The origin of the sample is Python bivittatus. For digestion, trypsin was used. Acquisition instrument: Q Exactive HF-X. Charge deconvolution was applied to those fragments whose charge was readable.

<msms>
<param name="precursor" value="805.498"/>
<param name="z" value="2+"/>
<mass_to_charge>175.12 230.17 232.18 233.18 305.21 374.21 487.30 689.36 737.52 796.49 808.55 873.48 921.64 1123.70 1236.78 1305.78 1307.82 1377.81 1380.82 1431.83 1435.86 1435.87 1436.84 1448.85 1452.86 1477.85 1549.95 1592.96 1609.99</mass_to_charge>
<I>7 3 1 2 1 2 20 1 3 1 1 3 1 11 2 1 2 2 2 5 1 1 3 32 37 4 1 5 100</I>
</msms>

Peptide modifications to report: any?
Yes, a TMTpro tag on the N-terminus and a TMTpro tag on K1.

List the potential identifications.
(+304.21)-K(+304.21)ALSDIAQR (99%)

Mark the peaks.
175.12 is y1 | 305.21 is tag ion | 374.21 is y3 | 487.30 is y4 | 689.36 is y6 | 737.52 is b1 | 796.49 is parent-H2O++ | 808.55 is b2 | 873.48 is y8 | 921.64 is b3 | 1123.70 is b5 | 1236.78 is b6 | 1307.82 is b7 | 1435.87 is b8 | 1609.99 is parent

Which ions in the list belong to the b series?
b1, b2, b3, b5, b6, b7 and b8.

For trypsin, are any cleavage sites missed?
Yes, 1: after K1.

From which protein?
Fructose-bisphosphate aldolase (ALDOC, A0A9F2RCU9), residues 23 to 31.

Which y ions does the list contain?
y1, y3, y4, y6 and y8.